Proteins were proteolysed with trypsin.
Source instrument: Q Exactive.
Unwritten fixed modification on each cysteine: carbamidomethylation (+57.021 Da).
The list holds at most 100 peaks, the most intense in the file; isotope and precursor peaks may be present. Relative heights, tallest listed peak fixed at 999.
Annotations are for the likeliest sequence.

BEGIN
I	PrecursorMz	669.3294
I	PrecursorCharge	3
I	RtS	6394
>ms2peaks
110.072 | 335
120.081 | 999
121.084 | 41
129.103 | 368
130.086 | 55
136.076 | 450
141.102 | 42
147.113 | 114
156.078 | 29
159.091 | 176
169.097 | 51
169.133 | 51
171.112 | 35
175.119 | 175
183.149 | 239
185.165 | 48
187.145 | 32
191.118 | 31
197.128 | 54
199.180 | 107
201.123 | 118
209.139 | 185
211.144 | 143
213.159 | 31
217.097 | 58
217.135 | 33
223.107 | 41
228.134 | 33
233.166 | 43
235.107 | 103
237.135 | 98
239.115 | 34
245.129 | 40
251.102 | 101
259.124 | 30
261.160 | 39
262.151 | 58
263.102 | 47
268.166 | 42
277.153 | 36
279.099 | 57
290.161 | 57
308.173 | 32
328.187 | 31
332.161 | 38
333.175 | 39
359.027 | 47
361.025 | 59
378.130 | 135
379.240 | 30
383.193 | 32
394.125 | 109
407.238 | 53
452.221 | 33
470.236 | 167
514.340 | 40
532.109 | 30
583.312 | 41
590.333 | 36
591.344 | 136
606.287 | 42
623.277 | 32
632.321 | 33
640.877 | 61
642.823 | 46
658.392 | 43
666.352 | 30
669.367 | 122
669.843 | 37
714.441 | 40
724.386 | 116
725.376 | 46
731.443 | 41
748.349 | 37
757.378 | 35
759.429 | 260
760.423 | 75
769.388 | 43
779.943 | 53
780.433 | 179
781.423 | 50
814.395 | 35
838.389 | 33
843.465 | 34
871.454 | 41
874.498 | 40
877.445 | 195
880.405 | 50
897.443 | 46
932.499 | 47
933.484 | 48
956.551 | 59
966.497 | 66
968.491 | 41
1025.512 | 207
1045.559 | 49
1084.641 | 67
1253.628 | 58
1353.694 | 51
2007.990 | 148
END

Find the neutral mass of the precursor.
Result 2004.966 Da; calc: (m/z − 1.00728) × 3.

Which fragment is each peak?
m/z 147.113: y1 +K
m/z 333.175: y3 +GE
m/z 470.236: y4 +H
m/z 583.312: y5 +I
m/z 769.388: y6 +W
m/z 897.443: y7 +Q
m/z 968.491: y8 +A
m/z 1025.512: y9 +G
m/z 1253.628: y11 +DL
m/z 263.102: b2 +FD
m/z 378.130: b3 +D
m/z 129.103: y1-H2O
m/z 130.086: y1-NH3
m/z 259.124: y2-NH3
m/z 452.221: y4-H2O
m/z 724.386: y13-H2O++
m/z 235.107: a2
m/z 308.173: internal IHG
m/z 328.187: internal LVD
m/z 394.125: internal DDY
m/z 110.072: imm(H)
m/z 120.081: imm(F)
m/z 136.076: imm(Y)
m/z 159.091: imm(W)
m/z 121.084: imm(F) 13C

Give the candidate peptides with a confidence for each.
FDDYLVDLGAQWIHGEK [very high, 99%]

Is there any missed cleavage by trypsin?
The peptide contains none.